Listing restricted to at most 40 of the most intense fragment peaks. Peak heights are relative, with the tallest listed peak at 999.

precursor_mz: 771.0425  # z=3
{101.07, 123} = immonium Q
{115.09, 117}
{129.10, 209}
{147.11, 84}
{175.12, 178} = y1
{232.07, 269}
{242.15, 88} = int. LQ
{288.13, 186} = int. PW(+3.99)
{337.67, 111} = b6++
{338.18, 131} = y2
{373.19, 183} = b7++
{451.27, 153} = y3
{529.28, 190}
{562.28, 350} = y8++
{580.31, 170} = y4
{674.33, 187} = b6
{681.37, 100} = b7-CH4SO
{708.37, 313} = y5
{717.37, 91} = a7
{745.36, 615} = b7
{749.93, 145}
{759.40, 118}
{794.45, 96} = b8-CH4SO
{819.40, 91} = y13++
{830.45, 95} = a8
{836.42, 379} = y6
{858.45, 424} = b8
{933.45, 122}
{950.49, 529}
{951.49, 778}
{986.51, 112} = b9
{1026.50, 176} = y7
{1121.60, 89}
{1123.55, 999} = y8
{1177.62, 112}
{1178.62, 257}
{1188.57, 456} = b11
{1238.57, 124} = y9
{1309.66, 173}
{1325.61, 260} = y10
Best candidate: IREGM(+15.99)AALQSDPW(+3.99)QQELYR
How sure: probable
Modifications: oxidation on M5 and oxidation to kynurenine on W13
Elemental formula: C99H155N29O33S
Intensity explained: 66%
Taxon: Homo sapiens
Order taken from the database: I1-A6

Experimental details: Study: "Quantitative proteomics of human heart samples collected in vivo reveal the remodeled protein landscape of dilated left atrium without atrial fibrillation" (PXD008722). In terms of species, the sample is from Homo sapiens. enzyme=trypsin. Precursors were fragmented using HCD; instrument: Q Exactive.